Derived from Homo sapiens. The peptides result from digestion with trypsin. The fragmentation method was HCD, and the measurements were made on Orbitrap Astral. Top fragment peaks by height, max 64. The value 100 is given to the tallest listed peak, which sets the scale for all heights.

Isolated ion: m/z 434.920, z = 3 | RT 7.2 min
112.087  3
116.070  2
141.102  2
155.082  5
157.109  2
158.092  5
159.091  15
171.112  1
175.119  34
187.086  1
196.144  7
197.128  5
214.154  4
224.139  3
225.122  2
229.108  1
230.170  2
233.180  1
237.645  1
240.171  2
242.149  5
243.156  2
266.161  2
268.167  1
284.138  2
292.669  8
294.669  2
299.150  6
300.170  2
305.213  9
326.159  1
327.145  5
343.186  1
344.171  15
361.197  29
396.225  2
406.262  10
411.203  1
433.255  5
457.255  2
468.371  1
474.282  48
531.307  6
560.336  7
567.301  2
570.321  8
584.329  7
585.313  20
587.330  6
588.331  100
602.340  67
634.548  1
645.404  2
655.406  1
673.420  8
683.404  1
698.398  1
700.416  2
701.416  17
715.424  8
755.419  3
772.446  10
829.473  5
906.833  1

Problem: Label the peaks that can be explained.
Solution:
y1+ +R 175.12
y2+ +W 361.20
y3+ +I 474.28
y3++ 237.65
y4+ +Q 602.34
y5+ +L 715.42
y6+ +G 772.45
b2+ +[+304.2071]-EP 531.31
b3+ +G 588.33
b4+ +L 701.42
b5+ +Q 829.47
y1-H2O+ 157.11
y1-NH3+ 158.09
y2-H2O+ 343.19
y2-NH3+ 344.17
y3-NH3+ 457.26
y4-H2O+ 584.33
y4-NH3+ 585.31
y5-NH3+ 698.40
y6-NH3+ 755.42
b3-H2O+ 570.32
b4-H2O+ 683.40
a1+ 406.26
a3+ 560.34
a4+ 673.42
int(PG) 155.08
int(GL) 171.11
int(LQ-CO) 214.15
int(LQ) 242.15
int(PGL) 268.17
int(IW) 300.17
int(PGLQ) 396.23
R-NH3 immonium 112.09
W immonium 159.09
intact tag 305.21

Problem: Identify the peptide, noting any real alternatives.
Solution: [+304.2071]-EPGLQIWR, probability 99%

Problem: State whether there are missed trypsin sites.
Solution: None were missed.

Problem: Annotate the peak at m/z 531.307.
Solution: The ion b2+ accounts for m/z 531.307: the first 2 residues (EP), charge 1+.

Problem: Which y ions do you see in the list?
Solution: y1, y2, y3, y4, y5 and y6.

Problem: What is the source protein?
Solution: Gelsolin (GSN, P06396), residues 65 to 72 (not unique: other genes encoding it, 1).